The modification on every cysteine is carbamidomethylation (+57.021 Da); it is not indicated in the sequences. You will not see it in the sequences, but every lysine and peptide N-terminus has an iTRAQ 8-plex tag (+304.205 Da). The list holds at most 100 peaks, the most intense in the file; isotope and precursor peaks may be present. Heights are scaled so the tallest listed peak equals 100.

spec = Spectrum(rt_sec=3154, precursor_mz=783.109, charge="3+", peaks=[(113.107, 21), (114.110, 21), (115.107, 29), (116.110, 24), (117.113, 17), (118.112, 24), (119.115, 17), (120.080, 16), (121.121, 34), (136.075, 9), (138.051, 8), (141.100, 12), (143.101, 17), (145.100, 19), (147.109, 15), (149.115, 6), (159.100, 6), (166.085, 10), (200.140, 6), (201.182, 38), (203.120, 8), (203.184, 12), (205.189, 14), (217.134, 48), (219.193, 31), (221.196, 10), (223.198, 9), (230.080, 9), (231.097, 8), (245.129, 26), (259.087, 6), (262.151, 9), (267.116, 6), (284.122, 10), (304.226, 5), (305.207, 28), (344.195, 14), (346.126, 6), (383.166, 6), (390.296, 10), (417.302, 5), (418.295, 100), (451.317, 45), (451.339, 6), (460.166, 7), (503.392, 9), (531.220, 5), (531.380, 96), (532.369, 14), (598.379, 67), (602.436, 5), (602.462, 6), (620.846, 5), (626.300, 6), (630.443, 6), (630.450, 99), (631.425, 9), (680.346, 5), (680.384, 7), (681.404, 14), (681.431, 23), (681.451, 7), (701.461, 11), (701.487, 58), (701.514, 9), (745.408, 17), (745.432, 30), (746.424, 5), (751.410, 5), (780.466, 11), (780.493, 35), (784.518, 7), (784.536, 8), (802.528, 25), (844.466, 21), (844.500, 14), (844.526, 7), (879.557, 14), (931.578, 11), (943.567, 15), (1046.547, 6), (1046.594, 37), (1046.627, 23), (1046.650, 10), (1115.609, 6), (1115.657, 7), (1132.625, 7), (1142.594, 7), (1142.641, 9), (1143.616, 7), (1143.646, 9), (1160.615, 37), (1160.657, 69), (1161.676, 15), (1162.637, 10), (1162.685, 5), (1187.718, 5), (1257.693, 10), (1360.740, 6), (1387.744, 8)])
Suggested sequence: LLVATEDNPFVVM(ox)FK
Probability correct: 99%
Mods: oxidation on M13
Neutral mass: 2346.305 Da
Order not shown by the fragments: none
Explained peaks: 113.107 = reporter ion | 114.110 = reporter ion | 115.107 = reporter ion | 116.110 = reporter ion | 117.113 = reporter ion | 118.112 = reporter ion | 119.115 = reporter ion | 121.121 = reporter ion | 217.134 = internal-PF-CO | 230.080 = internal-DN | 231.097 = internal-TE | 245.129 = internal-PF | 344.195 = internal-PFV | 346.126 = internal-TED | 390.296 = a1 | 418.295 = b1 | 451.317 = y1 | 460.166 = internal-TEDN | 503.392 = a2 | 531.380 = b2 | 598.379 = y2 | 602.462 = a3 | 630.450 = b3 | 701.487 = b4 | 745.432 = y3 | 780.493 = y4-CH4SO | 802.528 = b5 | 844.500 = y4 | 879.557 = y5-CH4SO | 931.578 = b6 | 943.567 = y5 | 1046.594 = b7 | 1142.641 = b8-H2O | 1143.616 = b8-NH3 | 1143.646 = b8-H2O iso1 | 1160.657 = b8 | 1257.693 = b9 | 1387.744 = b10-NH3

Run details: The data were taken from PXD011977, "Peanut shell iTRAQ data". The sample comes from Arachis hypogaea. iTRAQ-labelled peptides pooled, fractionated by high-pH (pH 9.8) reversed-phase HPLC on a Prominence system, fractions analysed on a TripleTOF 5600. The sample: run type: fraction series; material: shell; extract: high-pH reversed-phase peptide fraction; itraq channels: mixed treatment conditions. Proteins were cut into peptides with trypsin. Instrument: TripleTOF 5600.